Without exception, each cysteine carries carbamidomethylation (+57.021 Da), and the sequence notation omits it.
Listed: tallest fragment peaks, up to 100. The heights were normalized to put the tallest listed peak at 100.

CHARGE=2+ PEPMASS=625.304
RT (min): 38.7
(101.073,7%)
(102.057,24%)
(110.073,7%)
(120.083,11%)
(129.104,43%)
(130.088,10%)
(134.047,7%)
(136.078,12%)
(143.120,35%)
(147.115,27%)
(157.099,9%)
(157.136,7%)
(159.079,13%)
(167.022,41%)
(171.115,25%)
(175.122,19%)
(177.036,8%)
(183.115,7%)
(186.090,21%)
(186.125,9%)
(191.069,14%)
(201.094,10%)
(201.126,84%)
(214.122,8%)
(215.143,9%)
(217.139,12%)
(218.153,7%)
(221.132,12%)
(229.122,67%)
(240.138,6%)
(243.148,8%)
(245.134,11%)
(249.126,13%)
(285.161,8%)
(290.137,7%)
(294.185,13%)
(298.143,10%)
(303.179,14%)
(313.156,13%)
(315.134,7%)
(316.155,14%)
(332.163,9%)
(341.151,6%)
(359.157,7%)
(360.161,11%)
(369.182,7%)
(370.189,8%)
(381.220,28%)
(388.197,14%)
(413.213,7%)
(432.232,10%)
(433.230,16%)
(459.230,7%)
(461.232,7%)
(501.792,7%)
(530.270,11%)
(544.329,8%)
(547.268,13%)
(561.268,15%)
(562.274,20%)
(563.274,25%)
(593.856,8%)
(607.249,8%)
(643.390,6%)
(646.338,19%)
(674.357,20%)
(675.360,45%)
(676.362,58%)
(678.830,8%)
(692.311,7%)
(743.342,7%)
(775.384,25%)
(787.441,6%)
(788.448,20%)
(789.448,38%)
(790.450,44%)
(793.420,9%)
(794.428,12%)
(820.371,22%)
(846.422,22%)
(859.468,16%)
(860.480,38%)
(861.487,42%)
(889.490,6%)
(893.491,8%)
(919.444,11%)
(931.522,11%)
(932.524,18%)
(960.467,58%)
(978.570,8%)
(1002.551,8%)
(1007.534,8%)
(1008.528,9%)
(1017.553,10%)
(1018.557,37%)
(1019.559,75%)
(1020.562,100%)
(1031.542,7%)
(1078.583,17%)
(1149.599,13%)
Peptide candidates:
  REFNVEANVGD [90%]
Mods: none
Elemental formula: C52H80N16O20
Share of listed intensity explained: 13%
Bonds covered: 8 of 10
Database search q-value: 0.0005
Protein match: Elongation factor G (fusA, A0A1D2JVD7)
Species: Brochothrix thermosphacta
Precursor neutral mass: 1248.593 Da
Order taken from the database: R1-F3
Peak annotations: 102.057 -> immonium E | 120.083 -> immonium F | 134.047 -> y1 | 191.069 -> y2 | 290.137 -> y3 | 388.197 -> b6++ | 433.230 -> b3 | 530.270 -> b9++ | 547.268 -> b4 | 646.338 -> b5 | 775.384 -> b6 | 846.422 -> b7 | 960.467 -> b8

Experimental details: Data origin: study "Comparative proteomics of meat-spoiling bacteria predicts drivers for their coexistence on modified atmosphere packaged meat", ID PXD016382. The sample: material: bacterial cells; medium: meat simulation medium; time: exponential growth phase. Proteins were subjected to digestion with trypsin. Fragmentation by HCD; spectra measured on Q Exactive HF-X.